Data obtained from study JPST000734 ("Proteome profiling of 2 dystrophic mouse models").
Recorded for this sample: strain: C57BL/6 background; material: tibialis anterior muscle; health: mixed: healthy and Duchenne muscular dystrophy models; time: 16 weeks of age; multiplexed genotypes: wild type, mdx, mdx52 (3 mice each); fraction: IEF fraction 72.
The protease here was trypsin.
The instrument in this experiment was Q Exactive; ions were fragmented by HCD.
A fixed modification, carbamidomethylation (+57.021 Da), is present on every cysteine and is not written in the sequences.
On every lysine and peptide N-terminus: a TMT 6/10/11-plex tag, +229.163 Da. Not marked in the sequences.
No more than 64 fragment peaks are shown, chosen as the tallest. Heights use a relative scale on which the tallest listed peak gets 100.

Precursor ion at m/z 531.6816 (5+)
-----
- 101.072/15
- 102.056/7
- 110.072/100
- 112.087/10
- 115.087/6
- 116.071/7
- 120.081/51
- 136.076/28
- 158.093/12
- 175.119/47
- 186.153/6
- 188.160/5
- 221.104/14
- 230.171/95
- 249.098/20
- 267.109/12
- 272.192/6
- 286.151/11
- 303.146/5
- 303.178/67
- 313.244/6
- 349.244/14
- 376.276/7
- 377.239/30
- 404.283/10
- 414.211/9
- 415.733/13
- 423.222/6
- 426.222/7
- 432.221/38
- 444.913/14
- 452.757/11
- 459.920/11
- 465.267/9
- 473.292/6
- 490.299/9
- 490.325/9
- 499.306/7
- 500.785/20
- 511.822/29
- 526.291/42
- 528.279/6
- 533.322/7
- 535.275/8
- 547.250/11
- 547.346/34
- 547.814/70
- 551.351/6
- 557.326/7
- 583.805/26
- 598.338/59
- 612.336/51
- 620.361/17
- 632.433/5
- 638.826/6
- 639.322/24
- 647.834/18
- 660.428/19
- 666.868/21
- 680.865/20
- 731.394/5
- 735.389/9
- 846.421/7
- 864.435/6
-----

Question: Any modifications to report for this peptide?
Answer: No.

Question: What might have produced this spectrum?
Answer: FLGLYRDEHQDFKDEQR
Estimated confidence: 0.99

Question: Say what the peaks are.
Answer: 110.07 is immonium H | 230.17 is whole tag | 547.81 is b7(2+) | 303.18 is y2 | 612.34 is b8(2+) | 120.08 is immonium F | 175.12 is y1 | 526.29 is y6(2+) | 432.22 is y3 | 547.35 is b3 | 377.24 is b1 | 136.08 is immonium Y | 583.81 is y7(2+) | 639.32 is y8-17(2+) | 249.10 is internal EH-18 | 680.87 is b9(2+) | 660.43 is b4 | 647.83 is y8(2+) | 620.36 is internal DFK | 101.07 is immonium Q | 349.24 is a1 | 158.09 is y1-17 | 267.11 is internal EH | 452.76 is y5(2+) | 547.25 is y4 | 286.15 is y2-17 | 112.09 is immonium R-17 | 735.39 is internal DFKD | 414.21 is y3-18 | 490.30 is b6(2+) | 490.33 is b2 | 535.28 is b11(3+) | 102.06 is immonium E | 473.29 is internal KD | 638.83 is y8-18(2+) | 528.28 is precursor-17(5+) | 632.43 is a4

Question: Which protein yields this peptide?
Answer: Small ribosomal subunit protein mS33 (Mrps33, Q9D2R8), residues 67 to 83.

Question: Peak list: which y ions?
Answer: y1, y2, y3, y4, y5, y6, y7 and y8.

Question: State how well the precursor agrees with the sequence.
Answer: Calculated m/z 531.6804 implies an error of +2.3 ppm.

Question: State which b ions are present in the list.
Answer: b1, b2, b3, b4, b6, b7, b8, b9 and b11.